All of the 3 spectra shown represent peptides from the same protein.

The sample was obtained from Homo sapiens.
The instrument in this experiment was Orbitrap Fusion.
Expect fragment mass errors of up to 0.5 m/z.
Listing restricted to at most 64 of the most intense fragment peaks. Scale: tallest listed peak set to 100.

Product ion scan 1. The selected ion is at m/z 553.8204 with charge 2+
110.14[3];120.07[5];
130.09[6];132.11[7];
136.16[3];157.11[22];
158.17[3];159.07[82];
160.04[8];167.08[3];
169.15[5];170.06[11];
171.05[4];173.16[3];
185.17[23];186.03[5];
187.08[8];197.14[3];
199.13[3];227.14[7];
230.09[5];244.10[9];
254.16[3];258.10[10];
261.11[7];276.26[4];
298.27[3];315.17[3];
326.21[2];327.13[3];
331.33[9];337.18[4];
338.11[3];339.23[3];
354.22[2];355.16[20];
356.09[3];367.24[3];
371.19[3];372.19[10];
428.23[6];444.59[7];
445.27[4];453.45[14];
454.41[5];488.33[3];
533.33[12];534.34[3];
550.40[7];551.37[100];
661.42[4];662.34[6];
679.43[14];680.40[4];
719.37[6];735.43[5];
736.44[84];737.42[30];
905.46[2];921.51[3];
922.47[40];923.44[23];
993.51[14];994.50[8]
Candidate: LAWGQPVGLR(+10)
Reliability: 0.99
Peak annotations: y5 551.37 | y7 736.44 | imm W 159.07 | y8 922.47 | y7 M+1 737.42 | y1 or b2 185.17 | y8 M+1 923.44 | a2 157.11 | y3 355.16 | y9 993.51 | y6 679.43 | y5-H2O 533.33 | y9 M+1 994.50 | y6-NH3 662.34 | y7-NH3 719.37 | b4 428.23 | b7-NH3 735.43 | y6-H2O 661.42 | y5++ 276.26 | y6 M+1 680.40 | y3-H2O 337.18 | b3 371.19 | y3 M+1 356.09 | y2 298.27

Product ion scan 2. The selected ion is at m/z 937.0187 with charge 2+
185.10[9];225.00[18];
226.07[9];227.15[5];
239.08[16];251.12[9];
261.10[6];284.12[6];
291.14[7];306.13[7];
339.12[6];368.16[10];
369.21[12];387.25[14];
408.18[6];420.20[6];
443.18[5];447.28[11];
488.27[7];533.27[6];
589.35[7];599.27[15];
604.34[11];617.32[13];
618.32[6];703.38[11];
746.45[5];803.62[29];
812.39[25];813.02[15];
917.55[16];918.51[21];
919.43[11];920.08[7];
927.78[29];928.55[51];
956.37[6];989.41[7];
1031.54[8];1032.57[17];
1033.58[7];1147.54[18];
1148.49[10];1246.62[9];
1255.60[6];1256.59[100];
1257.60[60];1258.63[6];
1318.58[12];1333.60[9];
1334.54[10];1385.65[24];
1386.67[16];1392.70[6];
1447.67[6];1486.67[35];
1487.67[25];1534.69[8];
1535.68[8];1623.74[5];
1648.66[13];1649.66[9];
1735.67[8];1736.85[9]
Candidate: K(+8)IHTEPQLSAALEYVR(+10)
Reliability: 0.99
Peak annotations: y11 1256.59 | y11 M+1 1257.60 | y13 1486.67 | precursor-H2O++ 927.78 | y14-H2O++ 803.62 | y14++ 812.39 | y13 M+1 1487.67 | y12 1385.65 | y8 918.51 | y12 M+1 1386.67 | b5-H2O 599.27 | b3 387.25 | b5 617.32 | b3-H2O 369.21 | y3 447.28 | y8 M+1 919.43 | y15 1736.85 | y1 185.10 | y9 1031.54 | b4 488.27 | a5 589.35 | y2 284.12 | b5 M+1 618.32 | y14 1623.74

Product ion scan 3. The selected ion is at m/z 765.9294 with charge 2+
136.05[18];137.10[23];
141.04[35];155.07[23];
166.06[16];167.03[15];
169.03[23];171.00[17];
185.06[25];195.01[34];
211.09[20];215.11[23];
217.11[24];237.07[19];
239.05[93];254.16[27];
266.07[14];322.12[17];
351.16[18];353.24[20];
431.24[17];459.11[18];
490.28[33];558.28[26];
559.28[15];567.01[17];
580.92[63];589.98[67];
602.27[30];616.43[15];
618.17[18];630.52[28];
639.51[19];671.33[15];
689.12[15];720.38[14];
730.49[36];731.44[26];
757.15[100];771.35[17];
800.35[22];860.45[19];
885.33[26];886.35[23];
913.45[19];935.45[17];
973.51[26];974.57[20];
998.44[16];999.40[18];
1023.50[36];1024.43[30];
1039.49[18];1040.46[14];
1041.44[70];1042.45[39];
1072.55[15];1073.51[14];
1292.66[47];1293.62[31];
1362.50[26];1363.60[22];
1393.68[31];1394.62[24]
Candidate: HTGYVIELQHVVK(+8)
Reliability: 0.99
Peak annotations: precursor-H2O++ 757.15 | b2 239.05 | b9 1041.44 | b10++ 589.98 | y11 1292.66 | b9 M+1 1042.45 | b9-H2O 1023.50 | y4 490.28 | y12 1393.68 | y11 M+1 1293.62 | y2 254.16 | b5 558.28 | y8 973.51 | y6 731.44 | y12 M+1 1394.62 | y1-H2O 137.10 | y1 155.07 | b7 800.35 | a2 211.09 | y3 353.24 | y8 M+1 974.57 | y7 860.45 | y2-NH3 237.07 | b11++ 639.51 | b8 913.45 | b4 459.11 | imm Y 136.05 | a4 or y7++ 431.24 | y9 1072.55 | b6 671.33

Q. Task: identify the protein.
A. Glutamine--tRNA ligase (QARS1, P47897).

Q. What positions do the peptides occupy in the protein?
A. KIHTEPQLSAALEYVR (80-95), LAWGQPVGLR (630-639), HTGYVIELQHVVK (640-652).

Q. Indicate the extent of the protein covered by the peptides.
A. In residues: 39 of 775, or 5%.